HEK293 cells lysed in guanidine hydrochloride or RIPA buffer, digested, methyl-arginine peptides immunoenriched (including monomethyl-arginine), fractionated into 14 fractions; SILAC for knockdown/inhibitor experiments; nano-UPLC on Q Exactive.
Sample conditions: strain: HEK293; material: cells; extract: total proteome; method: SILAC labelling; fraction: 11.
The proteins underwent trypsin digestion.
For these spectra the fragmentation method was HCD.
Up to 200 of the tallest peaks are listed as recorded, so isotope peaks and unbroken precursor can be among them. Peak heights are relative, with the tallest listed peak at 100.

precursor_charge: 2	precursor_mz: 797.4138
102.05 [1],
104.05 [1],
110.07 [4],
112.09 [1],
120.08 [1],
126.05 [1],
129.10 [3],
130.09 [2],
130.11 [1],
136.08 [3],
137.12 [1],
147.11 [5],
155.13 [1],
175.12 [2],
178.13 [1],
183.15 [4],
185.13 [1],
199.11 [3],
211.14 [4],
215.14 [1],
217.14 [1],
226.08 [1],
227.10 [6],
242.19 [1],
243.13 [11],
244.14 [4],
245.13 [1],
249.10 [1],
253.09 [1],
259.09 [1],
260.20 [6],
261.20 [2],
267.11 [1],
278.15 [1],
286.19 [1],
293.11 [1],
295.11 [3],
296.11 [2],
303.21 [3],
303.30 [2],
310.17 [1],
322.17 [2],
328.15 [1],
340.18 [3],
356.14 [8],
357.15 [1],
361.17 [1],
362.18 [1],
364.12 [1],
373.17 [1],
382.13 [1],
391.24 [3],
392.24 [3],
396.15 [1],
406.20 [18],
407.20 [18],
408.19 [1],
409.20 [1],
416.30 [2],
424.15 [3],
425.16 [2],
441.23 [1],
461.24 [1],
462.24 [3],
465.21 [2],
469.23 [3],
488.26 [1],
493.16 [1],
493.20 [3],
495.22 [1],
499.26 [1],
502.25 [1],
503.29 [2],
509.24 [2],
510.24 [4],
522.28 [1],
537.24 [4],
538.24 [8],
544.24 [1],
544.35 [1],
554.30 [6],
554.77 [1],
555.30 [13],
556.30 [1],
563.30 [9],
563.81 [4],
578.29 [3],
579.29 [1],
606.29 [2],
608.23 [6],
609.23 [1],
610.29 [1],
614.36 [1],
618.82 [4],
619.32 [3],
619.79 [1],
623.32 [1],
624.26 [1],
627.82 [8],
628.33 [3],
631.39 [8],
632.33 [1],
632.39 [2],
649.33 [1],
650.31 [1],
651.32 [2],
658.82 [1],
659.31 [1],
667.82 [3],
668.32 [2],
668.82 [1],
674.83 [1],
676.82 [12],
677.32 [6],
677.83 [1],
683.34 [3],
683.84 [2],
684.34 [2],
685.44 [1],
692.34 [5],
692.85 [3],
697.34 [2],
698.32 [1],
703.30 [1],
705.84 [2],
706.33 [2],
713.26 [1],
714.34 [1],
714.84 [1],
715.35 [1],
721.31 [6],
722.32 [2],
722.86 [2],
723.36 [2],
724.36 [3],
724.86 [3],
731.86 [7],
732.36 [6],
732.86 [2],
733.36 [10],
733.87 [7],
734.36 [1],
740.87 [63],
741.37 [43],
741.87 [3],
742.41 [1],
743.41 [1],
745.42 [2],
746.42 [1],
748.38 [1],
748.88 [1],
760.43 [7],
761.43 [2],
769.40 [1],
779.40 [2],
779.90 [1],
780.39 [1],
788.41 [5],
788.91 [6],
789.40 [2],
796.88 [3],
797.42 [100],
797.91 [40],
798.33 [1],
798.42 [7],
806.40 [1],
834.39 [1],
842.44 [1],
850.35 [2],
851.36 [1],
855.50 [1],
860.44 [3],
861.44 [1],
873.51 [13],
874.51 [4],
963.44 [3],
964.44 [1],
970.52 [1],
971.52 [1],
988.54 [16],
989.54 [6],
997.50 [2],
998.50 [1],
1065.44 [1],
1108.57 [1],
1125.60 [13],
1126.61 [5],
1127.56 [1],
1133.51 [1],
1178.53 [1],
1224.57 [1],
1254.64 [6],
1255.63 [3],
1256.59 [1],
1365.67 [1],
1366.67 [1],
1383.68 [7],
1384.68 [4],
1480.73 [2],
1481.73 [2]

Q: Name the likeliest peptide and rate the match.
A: IPEEHDLESQIRK - high

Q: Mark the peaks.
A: [(147.11, "y1"), (303.21, "y2"), (416.30, "y3"), (544.35, "y4"), (631.39, "y5"), (760.43, "y6"), (873.51, "y7"), (988.54, "y8"), (1125.60, "y9"), (563.30, "y9²⁺"), (1254.64, "y10"), (627.82, "y10²⁺"), (1383.68, "y11"), (692.34, "y11²⁺"), (1480.73, "y12"), (740.87, "y12²⁺"), (211.14, "b2"), (340.18, "b3"), (469.23, "b4"), (606.29, "b5"), (721.31, "b6"), (834.39, "b7"), (963.44, "b8"), (1178.53, "b10"), (724.36, "b12²⁺"), (129.10, "y1-H2O"), (130.09, "y1-NH3"), (286.19, "y2-NH3"), (614.36, "y5-NH3"), (742.41, "y6-H2O"), (743.41, "y6-NH3"), (855.50, "y7-H2O"), (970.52, "y8-H2O"), (971.52, "y8-NH3"), (1108.57, "y9-NH3"), (554.30, "y9-H2O²⁺"), (618.82, "y10-H2O²⁺"), (1365.67, "y11-H2O"), (683.34, "y11-H2O²⁺"), (731.86, "y12-H2O²⁺"), (322.17, "b3-H2O"), (703.30, "b6-H2O"), (183.15, "a2"), (441.23, "a4"), (578.29, "a5"), (806.40, "a7"), (788.41, "parent-H2O²⁺"), (199.11, "internal-PE-CO"), (215.14, "internal-LE-CO"), (227.10, "internal-PE"), (243.13, "internal-LE"), (249.10, "internal-EH-H2O"), (253.09, "internal-HD"), (259.09, "internal-EE"), (267.11, "internal-EH"), (356.14, "internal-PEE"), (364.12, "internal-EHD-H2O"), (382.13, "internal-EHD"), (396.15, "internal-EEH"), (493.20, "internal-PEEH"), (495.22, "internal-EHDL"), (608.23, "internal-PEEHD"), (102.05, "imm(E)"), (110.07, "imm(H)"), (112.09, "imm(R-NH3)"), (130.11, "y1-H2O+i"), (244.14, "internal-LE+i"), (357.15, "internal-PEE+i"), (563.81, "y9²⁺+i"), (579.29, "a5+i"), (609.23, "internal-PEEHD+i"), (619.32, "y10-H2O²⁺+i"), (628.33, "y10²⁺+i"), (632.39, "y5+i"), (683.84, "y11-H2O²⁺+i"), (684.34, "y11-H2O²⁺+2i"), (692.85, "y11²⁺+i"), (722.32, "b6+i"), (724.86, "b12²⁺+i"), (732.36, "y12-H2O²⁺+i"), (732.86, "y12-H2O²⁺+2i"), (741.37, "y12²⁺+i"), (741.87, "y12²⁺+2i"), (761.43, "y6+i"), (788.91, "parent-H2O²⁺+i"), (789.40, "parent-H2O²⁺+2i"), (874.51, "y7+i"), (964.44, "b8+i"), (989.54, "y8+i"), (1126.61, "y9+i"), (1366.67, "y11-H2O+i"), (1384.68, "y11+i"), (1481.73, "y12+i")]